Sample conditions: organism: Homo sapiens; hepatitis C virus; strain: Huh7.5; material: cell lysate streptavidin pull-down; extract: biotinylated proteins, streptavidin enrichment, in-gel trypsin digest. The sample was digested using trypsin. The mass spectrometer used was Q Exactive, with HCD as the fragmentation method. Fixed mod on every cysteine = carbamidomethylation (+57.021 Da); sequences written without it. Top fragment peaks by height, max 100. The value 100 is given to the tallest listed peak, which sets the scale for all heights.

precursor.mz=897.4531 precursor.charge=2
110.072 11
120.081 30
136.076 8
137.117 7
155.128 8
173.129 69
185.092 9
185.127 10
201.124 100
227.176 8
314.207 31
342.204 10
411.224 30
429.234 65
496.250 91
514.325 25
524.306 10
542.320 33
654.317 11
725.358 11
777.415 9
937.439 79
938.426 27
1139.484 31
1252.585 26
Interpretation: SLLDIISDPDAGTPEDK(+8)
Match confidence: 99%
PTMs: a heavy SILAC label on K17; Chemical formula: C70[13C]6H124N16[15N]2O31; Theoretical neutral mass: 1792.8822 Da; Matched intensity: 86%; Backbone bonds with an ion: 10 of 16; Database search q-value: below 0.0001; Residues whose order the peaks leave open: S1-L2, S7-D8, P9-D10, G12-T13, P14-D16
Fragment assignments: b2 201.12, y4 496.25, y9 937.44, a2 173.13, b4 429.23, b5 542.32, y11 1139.48, b3 314.21, b4-18 411.22, y12 1252.59, a5 514.33, y7 725.36, y6 654.32, b5-18 524.31, int LLD 342.20, int LL 227.18, y1 155.13, y1-18 137.12